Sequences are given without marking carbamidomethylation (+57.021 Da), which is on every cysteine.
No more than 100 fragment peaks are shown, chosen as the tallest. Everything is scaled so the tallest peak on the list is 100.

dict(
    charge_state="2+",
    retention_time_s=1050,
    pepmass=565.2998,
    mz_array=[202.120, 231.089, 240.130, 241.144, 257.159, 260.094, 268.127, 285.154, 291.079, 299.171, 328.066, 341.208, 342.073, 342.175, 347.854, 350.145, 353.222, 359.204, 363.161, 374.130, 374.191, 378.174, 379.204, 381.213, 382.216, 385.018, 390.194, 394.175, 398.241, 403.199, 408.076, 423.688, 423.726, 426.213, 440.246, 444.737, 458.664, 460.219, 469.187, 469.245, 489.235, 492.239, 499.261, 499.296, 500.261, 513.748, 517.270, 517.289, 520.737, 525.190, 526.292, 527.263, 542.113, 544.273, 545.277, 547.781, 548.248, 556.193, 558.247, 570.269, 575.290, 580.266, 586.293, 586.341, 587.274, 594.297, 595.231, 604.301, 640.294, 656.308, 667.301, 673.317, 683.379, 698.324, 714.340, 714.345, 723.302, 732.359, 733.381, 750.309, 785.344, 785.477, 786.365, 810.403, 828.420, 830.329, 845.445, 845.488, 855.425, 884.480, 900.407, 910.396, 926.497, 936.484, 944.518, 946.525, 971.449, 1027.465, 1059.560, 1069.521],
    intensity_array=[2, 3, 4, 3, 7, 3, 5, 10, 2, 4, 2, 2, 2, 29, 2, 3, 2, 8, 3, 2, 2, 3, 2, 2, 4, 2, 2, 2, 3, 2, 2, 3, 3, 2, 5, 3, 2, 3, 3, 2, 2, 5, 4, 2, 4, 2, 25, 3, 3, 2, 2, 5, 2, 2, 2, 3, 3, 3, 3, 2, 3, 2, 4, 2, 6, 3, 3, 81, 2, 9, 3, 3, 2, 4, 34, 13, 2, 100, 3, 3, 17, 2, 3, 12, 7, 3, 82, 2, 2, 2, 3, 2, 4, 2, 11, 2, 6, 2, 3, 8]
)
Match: ANVLQSGTPSR [firm]
PTMs: none
Precursor error: -3.3 ppm
Explained intensity: 59%
Bonds covered: 6 of 10
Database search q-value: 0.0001
Measured neutral mass: 1128.585 Da
Stretches of unproven order: A1-N2, G7-T8, P9-R11
Labelled peaks: 732.36 y7 | 845.45 y8 | 604.30 y6 | 342.18 y3-NH3 | 517.27 y5 | 714.35 y7-H2O | 944.52 y9 | 285.15 b3 | 359.20 y3 | 257.16 a3 | 828.42 y8-NH3 | 587.27 y6-NH3 | 268.13 b3-NH3 | 926.50 y9-H2O | 586.29 y6-H2O | 499.26 y5-H2O | 398.24 b4 | 381.21 b4-NH3 | 526.29 b5

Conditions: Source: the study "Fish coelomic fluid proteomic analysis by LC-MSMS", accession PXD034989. Protein cleavage by trypsin. Spectra were acquired on timsTOF Pro.